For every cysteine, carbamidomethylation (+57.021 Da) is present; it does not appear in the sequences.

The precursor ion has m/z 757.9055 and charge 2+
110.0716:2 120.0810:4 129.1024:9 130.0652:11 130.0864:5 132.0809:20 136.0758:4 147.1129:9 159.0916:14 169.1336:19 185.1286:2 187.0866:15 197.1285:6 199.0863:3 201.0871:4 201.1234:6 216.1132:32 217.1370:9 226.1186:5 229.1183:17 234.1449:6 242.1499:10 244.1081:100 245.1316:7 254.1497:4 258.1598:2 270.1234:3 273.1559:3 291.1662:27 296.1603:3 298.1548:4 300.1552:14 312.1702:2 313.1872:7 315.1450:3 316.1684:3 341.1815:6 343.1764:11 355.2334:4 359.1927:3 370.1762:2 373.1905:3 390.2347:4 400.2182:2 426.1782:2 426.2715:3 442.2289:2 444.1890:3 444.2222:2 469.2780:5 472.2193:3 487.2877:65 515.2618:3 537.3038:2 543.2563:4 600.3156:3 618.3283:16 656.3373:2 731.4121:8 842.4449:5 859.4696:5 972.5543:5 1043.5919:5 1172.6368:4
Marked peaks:
y1	147.1129
y2	234.1449
y3	291.1662
y4	390.2347
y5	487.2877
y6	618.3283
y7	731.4121
y8	859.4696
y9	972.5543
y10	1043.5919
y11	1172.6368
b2	244.1081
b3	343.1764
b4	472.2193
b5	543.2563
b6	656.3373
y1-H2O	129.1024
y1-NH3	130.0864
y3-H2O	273.1559
y5-H2O	469.2780
y6-H2O	600.3156
y8-NH3	842.4449
a2	216.1132
a4	444.2222
a5	515.2618
internal PV-CO	169.1336
internal AL	185.1286
internal PV	197.1285
internal EA	201.0871
internal VE-CO	201.1234
internal LM-CO	217.1370
internal VE	229.1183
internal LQ	242.1499
internal LM	245.1316
internal PVG	254.1497
internal VEA	300.1552
internal ALQ	313.1872
internal PVGS	341.1815
internal LQL	355.2334
internal QLM	373.1905
internal ALQL	426.2715
internal EALQ	442.2289
imm. W	159.0916
Potential peptides:
* GWVEALQLMPVGSK, probability 0.99
PTMs: none; Calculated monoisotopic mass: 1513.7963 Da; Mass error: +0.1 ppm; Matched intensity: 83%; Bond coverage: 12 of 13; Precursor neutral mass: 1513.796 Da

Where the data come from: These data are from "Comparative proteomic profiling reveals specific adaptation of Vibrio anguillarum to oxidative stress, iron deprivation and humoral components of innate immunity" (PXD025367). The sample material stems from Vibrio anguillarum. Protease for the digest: trypsin. Spectra from Q Exactive, fragmentation method HCD.